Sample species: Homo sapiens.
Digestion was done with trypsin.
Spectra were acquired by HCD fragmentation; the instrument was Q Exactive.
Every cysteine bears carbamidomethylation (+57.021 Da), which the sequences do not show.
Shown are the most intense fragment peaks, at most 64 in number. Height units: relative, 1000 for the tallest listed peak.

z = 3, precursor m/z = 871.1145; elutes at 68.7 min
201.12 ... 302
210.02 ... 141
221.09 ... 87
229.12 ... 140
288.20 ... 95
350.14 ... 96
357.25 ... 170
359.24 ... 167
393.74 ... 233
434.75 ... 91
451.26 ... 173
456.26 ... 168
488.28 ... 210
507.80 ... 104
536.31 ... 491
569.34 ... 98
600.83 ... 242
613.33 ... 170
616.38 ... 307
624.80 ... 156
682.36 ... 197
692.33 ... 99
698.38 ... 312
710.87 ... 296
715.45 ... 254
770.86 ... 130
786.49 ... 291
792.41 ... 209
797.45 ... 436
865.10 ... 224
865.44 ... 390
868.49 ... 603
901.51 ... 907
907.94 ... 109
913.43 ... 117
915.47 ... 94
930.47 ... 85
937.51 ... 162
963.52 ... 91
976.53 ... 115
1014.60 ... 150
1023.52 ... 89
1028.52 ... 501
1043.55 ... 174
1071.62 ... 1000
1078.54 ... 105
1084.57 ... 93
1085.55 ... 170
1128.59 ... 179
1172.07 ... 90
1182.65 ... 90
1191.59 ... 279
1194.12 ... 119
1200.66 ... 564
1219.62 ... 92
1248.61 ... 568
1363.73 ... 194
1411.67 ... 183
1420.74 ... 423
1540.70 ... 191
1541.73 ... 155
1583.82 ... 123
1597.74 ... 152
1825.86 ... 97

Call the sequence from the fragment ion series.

From precursor m/z 871.1145 and charge 3+, the neutral mass comes to 2610.322 Da.

y series read C-terminus first; origin at water plus a proton (19.018):
y2 288.20: +269.18 = tentatively L/I + R, order unknown
y3 359.24: +71.04 = A
y4 488.28: +129.04 = E
y5 616.38: +128.10 = K
y6 715.45: +99.07 = V
y7 786.49: +71.04 = A
y8 901.51: +115.02 = D
y9 1014.60: +113.09 = L/I
y10 1071.62: +57.02 = G
y11 1200.66: +129.04 = E
y12 1363.73: +163.07 = Y
y13 1420.74: +57.01 = G
y14 1583.82: +163.08 = Y
Mass difference, last y ion to MH+: 1027.51 = residues not identified by this step

The b series is read from the N-terminus and starts from a proton (1.007):
b? 456.26: +455.25 = residues not identified by this step
b? 569.34: +113.08 = L/I
b? 698.38: +129.04 = E
b? 797.45: +99.07 = V
b? 868.49: +71.04 = A
b? 1028.52: +160.03 = C(+57.02)
b? 1191.59: +163.07 = Y
b? 1248.61: +57.02 = G
b? 1411.67: +163.06 = Y
b? 1540.70: +129.03 = E
b? 1597.74: +57.04 = G
b? 1825.86: +228.12 = tentatively D + L/I, or E + V, order unknown

The steps fix <455.25>LEVACYGYEGLDAVKEA<269.18>, where a mass stands for residues that they leave open. L stands for leucine or isoleucine, which have the same mass.

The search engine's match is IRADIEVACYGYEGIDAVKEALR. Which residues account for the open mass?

455.25 = IRAD (calculated 455.249)
269.18 = LR (calculated 269.185)
Peptide mass: 2610.311 Da (calculated).

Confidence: 99%
Matched peaks: 201.12: internal DI-28 | 221.09: internal YG | 229.12: internal DI | 288.20: y2 | 350.14: internal GYE | 359.24: y3 | 393.74: y7^2+ | 434.75: b8^2+ | 451.26: y8^2+ | 456.26: b4 | 488.28: y4 | 507.80: y9^2+ | 536.31: y10^2+ | 569.34: b5 | 600.83: y11^2+ | 616.38: y5 | 624.80: b11^2+ | 682.36: y12^2+ | 698.38: b6 | 710.87: y13^2+ | 715.45: y6 | 770.86: b13^2+ | 786.49: y7 | 792.41: y14^2+ | 797.45: b7 | 865.10: prec-18^3+ | 865.44: prec-17^3+ | 868.49: b8 | 901.51: y8 | 907.94: y16^2+ | 913.43: b16^2+ | 1014.60: y9 | 1028.52: b9 | 1071.62: y10 | 1078.54: y19^2+ | 1182.65: y11-18 | 1191.59: b10 | 1200.66: y11 | 1248.61: b11 | 1363.73: y12 | 1411.67: b12 | 1420.74: y13 | 1540.70: b13 | 1583.82: y14 | 1597.74: b14 | 1825.86: b16